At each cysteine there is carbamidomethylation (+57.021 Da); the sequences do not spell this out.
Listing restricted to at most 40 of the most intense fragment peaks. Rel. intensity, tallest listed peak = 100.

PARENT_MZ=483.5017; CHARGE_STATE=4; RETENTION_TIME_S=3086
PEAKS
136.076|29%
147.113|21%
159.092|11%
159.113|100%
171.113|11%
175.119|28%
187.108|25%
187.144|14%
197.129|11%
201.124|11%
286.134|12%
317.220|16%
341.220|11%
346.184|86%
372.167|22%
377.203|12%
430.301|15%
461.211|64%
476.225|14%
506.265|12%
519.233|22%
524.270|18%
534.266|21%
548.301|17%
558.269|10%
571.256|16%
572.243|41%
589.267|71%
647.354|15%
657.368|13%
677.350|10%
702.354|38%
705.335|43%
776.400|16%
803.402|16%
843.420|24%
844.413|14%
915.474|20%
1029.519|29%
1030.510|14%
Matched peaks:
136.076: imm Y
159.113: a2
175.119: y1
187.108: b2
201.124: int. VT
286.134: y5-18(2+)
346.184: y3
372.167: int. YAH
461.211: y4
519.233: int. YAHF
558.269: b5
571.256: y5-18
572.243: y5-17
589.267: y5
702.354: y6
705.335: b6
803.402: y7
915.474: b8
1029.519: b9
Putative peptide: SVYAHFPINVTLQDGNR 99%
PTMs: none; Calculated monoisotopic mass: 1929.9697 Da; Mass error: +4.1 ppm; Matched intensity: 69%; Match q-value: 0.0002; Residues whose order the peaks leave open: S1-V2, Y3-H5, P7-I8, G15-N16

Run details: Proteins were proteolysed with trypsin. Fragmentation used: HCD.